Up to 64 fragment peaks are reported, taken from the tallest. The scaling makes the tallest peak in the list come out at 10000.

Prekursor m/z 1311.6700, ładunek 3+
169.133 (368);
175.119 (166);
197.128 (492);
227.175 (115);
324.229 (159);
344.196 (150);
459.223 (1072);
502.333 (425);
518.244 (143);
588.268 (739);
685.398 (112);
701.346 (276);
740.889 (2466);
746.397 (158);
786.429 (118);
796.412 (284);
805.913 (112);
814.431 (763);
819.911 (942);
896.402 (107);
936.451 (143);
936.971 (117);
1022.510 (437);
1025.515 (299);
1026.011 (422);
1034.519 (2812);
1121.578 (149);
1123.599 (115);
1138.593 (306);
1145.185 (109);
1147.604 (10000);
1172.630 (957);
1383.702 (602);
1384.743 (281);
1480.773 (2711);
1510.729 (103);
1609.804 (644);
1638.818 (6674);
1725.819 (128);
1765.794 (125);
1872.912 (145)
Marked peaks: 175.119 [y1 +R]; 1172.630 [y10]; 1480.773 [y13 +PPN]; 740.889 [y13++]; 1609.804 [y14 +E]; 936.451 [y16++ +FD]; 1034.519 [y18++ +PV]; 1147.604 [y20++ +IL]; 796.412 [y14-H2O++]; 1025.515 [y18-H2O++]; 1026.011 [y18-NH3++]; 1138.593 [y20-H2O++]; 169.133 [int PV-CO]; 197.128 [int PV]; 227.175 [int IL]; 324.229 [int ILP]; 344.196 [int PVF]; 459.223 [int PVFD]; 588.268 [int PVFDE]
Peptide: (ac)-VDQEHFSNVVKGEKILPVFDEPPNPTNVEESLKR
Estimated confidence: low, 60%
Observed mass: 3931.988 Da

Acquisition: Species: Homo sapiens. These are HCD spectra.